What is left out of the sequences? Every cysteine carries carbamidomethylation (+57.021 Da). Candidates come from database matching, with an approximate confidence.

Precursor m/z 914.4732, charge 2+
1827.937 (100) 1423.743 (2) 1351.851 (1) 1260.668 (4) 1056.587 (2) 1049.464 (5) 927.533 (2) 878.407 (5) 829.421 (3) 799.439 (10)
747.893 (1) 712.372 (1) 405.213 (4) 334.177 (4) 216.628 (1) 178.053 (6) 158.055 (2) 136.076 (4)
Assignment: GIYAYGFEKPSAIQQR
Assignment confidence: probable, 90%
Calculated mass: 1826.9315 Da
Intensity explained: 87%
Backbone bonds with an ion: 7 of 15
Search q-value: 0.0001
Order not fixed by the main ion series: G1-I2, G6-F7, P10-R16
Ions assigned: 136.076 imm. Y; 334.177 b3; 405.213 b4; 712.372 y12++; 747.893 y13++; 799.439 y7; 829.421 y14++; 927.533 y8; 1056.587 y9; 1260.668 y11; 1423.743 y12; 1827.937 parent

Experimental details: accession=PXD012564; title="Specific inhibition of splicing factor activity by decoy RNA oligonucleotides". The origin of the sample is Homo sapiens. Digestion was done with trypsin. Data acquired on Q Exactive. Where isotope peaks gave a fragment's charge, it was converted to its singly charged m/z.